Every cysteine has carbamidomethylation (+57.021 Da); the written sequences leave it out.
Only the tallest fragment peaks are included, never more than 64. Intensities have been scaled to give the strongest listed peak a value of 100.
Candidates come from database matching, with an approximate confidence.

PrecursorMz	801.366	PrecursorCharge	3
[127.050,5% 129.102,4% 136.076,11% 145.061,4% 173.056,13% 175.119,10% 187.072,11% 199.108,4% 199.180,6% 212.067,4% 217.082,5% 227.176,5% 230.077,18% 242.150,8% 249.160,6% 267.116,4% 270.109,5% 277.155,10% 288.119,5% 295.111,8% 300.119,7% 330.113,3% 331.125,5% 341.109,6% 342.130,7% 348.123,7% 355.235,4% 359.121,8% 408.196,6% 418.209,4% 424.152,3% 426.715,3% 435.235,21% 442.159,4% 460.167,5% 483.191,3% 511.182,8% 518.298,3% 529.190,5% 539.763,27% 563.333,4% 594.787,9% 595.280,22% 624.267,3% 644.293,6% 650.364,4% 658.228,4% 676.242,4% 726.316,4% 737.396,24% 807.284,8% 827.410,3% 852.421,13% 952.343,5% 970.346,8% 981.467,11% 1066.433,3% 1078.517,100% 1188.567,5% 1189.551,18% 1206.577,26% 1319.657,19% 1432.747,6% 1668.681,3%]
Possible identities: {"N[Deamidated]GGETSEMYLIQPEDSSKPYR": "99%"}
Mods: deamidation on N1; Matched intensity: 92%; Measured neutral mass: 2401.076 Da
Peak assignments: 136.076 (Y immonium) | 145.061 (a_2) | 173.056 (b_2) | 175.119 (y_1) | 187.072 (int. GE) | 199.180 (int. LI-CO) | 212.067 (b_3-H2O) | 217.082 (int. SE) | 227.176 (int. LI) | 230.077 (b_3) | 242.150 (int. IQ) | 249.160 (int. YL-CO) | 267.116 (int. MY-CO) | 270.109 (int. GET-H2O) | 277.155 (int. YL) | 288.119 (int. GET) | 295.111 (int. MY) | 330.113 (int. SEM-H2O) | 331.125 (a_4) | 341.109 (b_4-H2O) | 342.130 (int. PED) | 348.123 (int. SEM) | 355.235 (int. LIQ) | 359.121 (b_4) | 408.196 (int. MYL) | 418.209 (y_3-NH3) | 424.152 (int. EMY) | 426.715 (y_7++) | 435.235 (y_3) | 442.159 (b_5-H2O) | 460.167 (b_5) | 518.298 (int. YLIQ) | 529.190 (b_6-H2O) | 539.763 (y_9++) | 563.333 (y_4) | 594.787 (y_10-H2O++) | 595.280 (y_10-NH3++) | 644.293 (int. PEDSSK) | 650.364 (y_5) | 658.228 (b_7-H2O) | 676.242 (b_7) | 737.396 (y_6) | 807.284 (b_8) | 852.421 (y_7) | 952.343 (b_9-H2O) | 970.346 (b_9) | 981.467 (y_8) | 1078.517 (y_9) | 1188.567 (y_10-H2O) | 1189.551 (y_10-NH3) | 1206.577 (y_10) | 1319.657 (y_11) | 1432.747 (y_12)

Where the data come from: Digest: trypsin. Instrument used: Q Exactive.